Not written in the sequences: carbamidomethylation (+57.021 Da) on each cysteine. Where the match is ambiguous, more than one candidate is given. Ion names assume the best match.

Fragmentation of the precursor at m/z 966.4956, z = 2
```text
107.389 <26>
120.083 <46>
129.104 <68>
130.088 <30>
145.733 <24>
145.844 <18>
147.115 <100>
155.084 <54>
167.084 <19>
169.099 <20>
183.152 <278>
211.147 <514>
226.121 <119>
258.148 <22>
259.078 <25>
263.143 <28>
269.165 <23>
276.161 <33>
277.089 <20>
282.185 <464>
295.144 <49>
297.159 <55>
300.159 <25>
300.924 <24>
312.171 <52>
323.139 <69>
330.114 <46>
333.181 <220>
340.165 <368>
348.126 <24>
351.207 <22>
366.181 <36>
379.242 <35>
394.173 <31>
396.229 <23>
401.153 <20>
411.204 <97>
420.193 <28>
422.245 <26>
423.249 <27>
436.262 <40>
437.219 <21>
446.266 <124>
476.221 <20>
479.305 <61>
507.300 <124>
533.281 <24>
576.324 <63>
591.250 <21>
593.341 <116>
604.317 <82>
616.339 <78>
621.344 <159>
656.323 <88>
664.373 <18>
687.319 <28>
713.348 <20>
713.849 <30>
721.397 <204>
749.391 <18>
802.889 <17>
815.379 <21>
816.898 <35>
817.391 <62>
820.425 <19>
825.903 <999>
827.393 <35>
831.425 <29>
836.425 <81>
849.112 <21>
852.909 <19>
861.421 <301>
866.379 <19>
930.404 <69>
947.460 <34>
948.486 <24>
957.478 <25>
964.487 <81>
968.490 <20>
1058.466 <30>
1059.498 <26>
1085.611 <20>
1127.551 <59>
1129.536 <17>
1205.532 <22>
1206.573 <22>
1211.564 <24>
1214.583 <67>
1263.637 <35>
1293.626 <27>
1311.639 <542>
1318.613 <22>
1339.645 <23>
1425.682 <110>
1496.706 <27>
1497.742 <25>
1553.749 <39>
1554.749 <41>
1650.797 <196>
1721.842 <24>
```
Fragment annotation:
* 147.115 = y1
* 276.161 = y2
* 333.181 = y3
* 446.266 = y4
* 593.341 = y5
* 664.373 = y6
* 721.397 = y7
* 836.425 = y8
* 964.487 = y9
* 1127.551 = y10
* 1214.583 = y11
* 1311.639 = y12
* 656.323 = y12++
* 1425.682 = y13
* 713.348 = y13++
* 1553.749 = y15
* 1650.797 = y16
* 825.903 = y16++
* 1721.842 = y17
* 861.421 = y17++
* 211.147 = b2
* 282.185 = b3
* 379.242 = b4
* 436.262 = b5
* 507.300 = b6
* 621.344 = b7
* 968.490 = b10
* 1339.645 = b14
* 129.104 = y1-H2O
* 130.088 = y1-NH3
* 258.148 = y2-H2O
* 947.460 = y9-NH3
* 1293.626 = y12-H2O
* 816.898 = y16-H2O++
* 817.391 = y16-NH3++
* 852.909 = y17-NH3++
* 604.317 = b7-NH3
* 183.152 = a2
* 479.305 = a6
* 957.478 = prec-H2O++
* 155.084 = internal-PG
* 169.099 = internal-AP
* 226.121 = internal-APG
* 297.159 = internal-APGA
* 300.159 = internal-LGE
* 340.165 = internal-PGAN
* 437.219 = internal-PGANP
* 476.221 = internal-PSYQ
* 591.250 = internal-PSYQD
* 120.083 = imm F
* 713.849 = y13++ M+1
* 1554.749 = y15 M+1
Proposed peptide: PLAPGANPSYQDGAFLGEK
Certainty: 0.99
Chemical formula: C87H130N22O28; Theoretical neutral mass: 1930.9425 Da; Backbone bonds with an ion: 17 of 18; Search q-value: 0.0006; Measured neutral mass: 1930.977 Da; Order not shown by the fragments: P1-L2

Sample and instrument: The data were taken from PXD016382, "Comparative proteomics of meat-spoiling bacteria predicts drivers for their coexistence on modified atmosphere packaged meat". Recorded for this sample: material: bacterial cells; medium: meat simulation medium; time: exponential growth phase. Proteolytic enzyme: trypsin. Setup: Q Exactive HF-X, HCD.